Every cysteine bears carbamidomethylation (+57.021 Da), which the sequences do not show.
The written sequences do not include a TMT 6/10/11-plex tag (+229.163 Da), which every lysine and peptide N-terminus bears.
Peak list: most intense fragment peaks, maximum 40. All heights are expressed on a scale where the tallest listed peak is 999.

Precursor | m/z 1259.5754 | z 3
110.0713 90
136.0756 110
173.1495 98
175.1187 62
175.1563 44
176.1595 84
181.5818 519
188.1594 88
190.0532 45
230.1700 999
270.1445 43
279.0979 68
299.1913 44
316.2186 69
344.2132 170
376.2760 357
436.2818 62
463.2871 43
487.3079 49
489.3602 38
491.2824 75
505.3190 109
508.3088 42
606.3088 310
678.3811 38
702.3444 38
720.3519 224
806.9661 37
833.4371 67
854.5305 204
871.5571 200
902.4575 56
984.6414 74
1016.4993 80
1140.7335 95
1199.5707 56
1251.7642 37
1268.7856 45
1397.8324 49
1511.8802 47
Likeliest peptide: NFDNLS(+79.97)NS(+79.97)NS(+79.97)QITEMTNEQGVIPLREK - 35%; else NFDNLS(+79.97)NS(+79.97)NSQIT(+79.97)EMTNEQGVIPLREK - 25%; else NFDNLS(+79.97)NSNS(+79.97)QIT(+79.97)EMTNEQGVIPLREK - 25%
Explained peaks for the first candidate: cleaved tag (230.17), a1 (316.22), b1 (344.21), y1 (376.28), y5^2 (436.28), a2 (463.29), y2-18 (487.31), b2 (491.28), y2 (505.32), b3 (606.31), b4-18 (702.34), b4 (720.35), y12^2 (806.97), b5 (833.44), y5-17 (854.53), y5 (871.56), b6-98 (902.46), y6 (984.64), b7-98 (1016.50), y8 (1140.73), y9-17 (1251.76), y9 (1268.79), y10 (1397.83), y11 (1511.88)

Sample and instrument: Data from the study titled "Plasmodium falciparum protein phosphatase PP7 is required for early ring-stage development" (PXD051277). Taxon: Plasmodium falciparum 3D7. Experimental condition: strain: 3D7 DiCre PP7-HA:loxP; material: schizonts (saponin-lysed parasite pellet); medium: RPMI 1640 with Albumax II in human erythrocytes; extract: SMOAC phosphopeptide enrichment, basic reversed-phase fractionation; tmt channels: vehicle (DMSO) vs rapamycin-induced PP7 disruption, 5 each; fraction: fraction 4. Protease used: trypsin. Instrument used: Orbitrap Eclipse. Fragmentation used: HCD.